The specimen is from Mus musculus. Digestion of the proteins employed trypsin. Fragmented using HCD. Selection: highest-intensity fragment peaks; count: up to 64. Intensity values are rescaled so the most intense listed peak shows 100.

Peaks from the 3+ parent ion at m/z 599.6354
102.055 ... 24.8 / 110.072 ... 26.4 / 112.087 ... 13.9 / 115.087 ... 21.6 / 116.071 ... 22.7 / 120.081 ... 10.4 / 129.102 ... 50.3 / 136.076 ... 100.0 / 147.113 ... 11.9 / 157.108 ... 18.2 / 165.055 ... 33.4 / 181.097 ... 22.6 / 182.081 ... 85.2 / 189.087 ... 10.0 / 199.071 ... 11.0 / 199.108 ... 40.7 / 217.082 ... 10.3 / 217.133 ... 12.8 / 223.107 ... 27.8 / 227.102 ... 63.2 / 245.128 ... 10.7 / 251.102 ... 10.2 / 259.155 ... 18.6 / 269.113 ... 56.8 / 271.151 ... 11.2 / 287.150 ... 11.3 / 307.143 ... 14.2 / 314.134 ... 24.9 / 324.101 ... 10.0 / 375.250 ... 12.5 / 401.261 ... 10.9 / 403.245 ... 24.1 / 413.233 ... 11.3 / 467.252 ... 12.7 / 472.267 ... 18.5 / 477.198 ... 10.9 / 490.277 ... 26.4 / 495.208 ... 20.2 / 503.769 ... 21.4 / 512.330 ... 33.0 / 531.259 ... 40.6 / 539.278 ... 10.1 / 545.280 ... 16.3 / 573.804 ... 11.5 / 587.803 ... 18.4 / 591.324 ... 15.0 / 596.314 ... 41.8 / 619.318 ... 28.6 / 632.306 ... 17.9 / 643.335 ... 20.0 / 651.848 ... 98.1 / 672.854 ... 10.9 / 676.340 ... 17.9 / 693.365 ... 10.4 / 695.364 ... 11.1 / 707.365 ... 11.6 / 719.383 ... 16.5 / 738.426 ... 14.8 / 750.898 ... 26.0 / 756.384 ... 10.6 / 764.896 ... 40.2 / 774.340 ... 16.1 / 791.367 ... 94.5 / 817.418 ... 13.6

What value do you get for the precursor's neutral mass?
A neutral mass of 1795.884 Da follows from (m/z − 1.00728) × 3.

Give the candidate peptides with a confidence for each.
RFVSEGDGGRLKPESY
Match confidence: 99%

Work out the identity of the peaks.
102.055 immonium E
112.087 immonium R-NH3
120.081 immonium F
136.076 immonium Y
182.081 y1
189.087 int SE-CO
199.071 int SE-H2O
199.108 int PE-CO
217.082 int SE
227.102 int PE
251.102 y2-H2O
269.113 y2
271.151 int GGR
287.150 b2-NH3
314.134 int PES
375.250 a3
403.245 b3
472.267 b4-H2O
477.198 y4-H2O
490.277 b4
495.208 y4
503.769 y9++
531.259 b10++
587.803 b11++
591.324 a5
619.318 b5
643.335 b12-NH3++
651.848 b12++
676.340 b6
756.384 b14-NH3++
764.896 b14++
774.340 b7-NH3
791.367 b7

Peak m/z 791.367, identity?
The peak at m/z 791.367 is the ion b7, which here means the first 7 residues (RFVSEGD), charge 1+.

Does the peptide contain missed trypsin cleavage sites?
Yes, 2; the enzyme did not cut after R1 and R10.

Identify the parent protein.
Programmed cell death protein 4 (Pdcd4, Q61823), residues 454 to 469.

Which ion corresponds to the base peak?
m/z 136.076 represents immonium Y, namely the immonium ion of tyrosine.